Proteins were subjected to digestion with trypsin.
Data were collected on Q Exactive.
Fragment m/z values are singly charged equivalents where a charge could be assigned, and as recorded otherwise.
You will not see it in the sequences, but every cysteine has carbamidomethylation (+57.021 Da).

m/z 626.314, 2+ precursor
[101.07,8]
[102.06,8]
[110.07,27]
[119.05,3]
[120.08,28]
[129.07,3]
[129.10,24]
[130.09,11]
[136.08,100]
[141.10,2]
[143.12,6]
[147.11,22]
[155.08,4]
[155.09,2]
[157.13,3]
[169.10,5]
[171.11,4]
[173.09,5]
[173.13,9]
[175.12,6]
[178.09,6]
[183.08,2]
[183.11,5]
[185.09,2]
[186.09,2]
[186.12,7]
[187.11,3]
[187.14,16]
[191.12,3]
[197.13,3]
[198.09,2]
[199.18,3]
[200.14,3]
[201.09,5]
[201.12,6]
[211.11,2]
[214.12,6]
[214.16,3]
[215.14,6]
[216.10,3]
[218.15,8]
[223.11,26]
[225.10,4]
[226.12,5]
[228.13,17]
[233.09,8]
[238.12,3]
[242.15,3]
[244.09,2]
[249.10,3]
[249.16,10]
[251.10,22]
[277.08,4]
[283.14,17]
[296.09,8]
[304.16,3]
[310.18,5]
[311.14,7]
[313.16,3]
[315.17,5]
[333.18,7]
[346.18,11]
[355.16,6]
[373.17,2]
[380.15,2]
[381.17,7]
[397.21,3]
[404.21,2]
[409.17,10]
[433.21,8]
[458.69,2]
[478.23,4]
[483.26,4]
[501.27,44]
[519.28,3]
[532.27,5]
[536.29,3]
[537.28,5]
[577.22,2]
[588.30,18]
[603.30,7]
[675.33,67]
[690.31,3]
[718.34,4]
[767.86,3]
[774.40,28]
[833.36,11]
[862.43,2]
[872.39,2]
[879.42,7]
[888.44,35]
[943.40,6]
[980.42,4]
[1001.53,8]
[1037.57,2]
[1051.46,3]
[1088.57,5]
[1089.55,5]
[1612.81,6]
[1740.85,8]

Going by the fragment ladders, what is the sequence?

The neutral mass is 1250.613 Da for the 2+ precursor at m/z 626.314.

Reading the y ions from the C-terminus, with water plus a proton (19.018) as the start:
y1 147.11: +128.09 = K
y(n) 333.18: +186.07 = a gap (could be W, or A + D, or E + G, in either order)
y(n) 404.21: +71.03 = A
y(n) 501.27: +97.06 = P
y(n) 588.30: +87.03 = S
y(n) 675.33: +87.03 = S
y(n) 774.40: +99.07 = V
y(n) 888.44: +114.04 = N
y(n) 1001.53: +113.09 = L/I
The whole peptide (MH+) lies 250.09 above the last y ion, matching a gap (could be S + Y, in either order)

b ions in order from the N-terminus, measured from a proton (1.007):
b2 251.10: +250.09 = a gap (could be S + Y, in either order)
b4 478.23: +227.13 = a gap (could be A + R, or L/I + N, or Q + V, in either order)

Putting the steps together: <250.09>LNVSSPA<186.07>K. This is not a full sequence. Read L as L or I.

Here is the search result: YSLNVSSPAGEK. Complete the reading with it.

YS accounts for the 250.09 gap (calc. 250.095).
GE accounts for the 186.07 gap (calc. 186.064).
Total: 1250.614 Da calculated, 1250.613 Da from the precursor.

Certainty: 98%
Peak assignments: 101.07 (internal AG-CO), 102.06 (immonium E), 129.07 (internal AG), 129.10 (y1-H2O), 130.09 (y1-NH3), 136.08 (immonium Y), 141.10 (internal PA-CO), 147.11 (y1), 169.10 (internal PA), 173.13 (internal SL-CO), 183.11 (internal SL-H2O), 185.09 (internal SP), 186.12 (internal NV-CO), 187.11 (internal VS), 200.14 (internal LN-CO), 201.12 (internal SL), 214.12 (internal NV), 223.11 (a2), 226.12 (internal PAG), 228.13 (internal LN), 233.09 (b2-H2O), 251.10 (b2), 315.17 (y3-H2O), 333.18 (y3), 346.18 (b3-H2O), 355.16 (internal PAGE), 404.21 (y4), 478.23 (b4), 483.26 (y5-H2O), 501.27 (y5), 588.30 (y6), 675.33 (y7), 774.40 (y8), 888.44 (y9), 1001.53 (y10)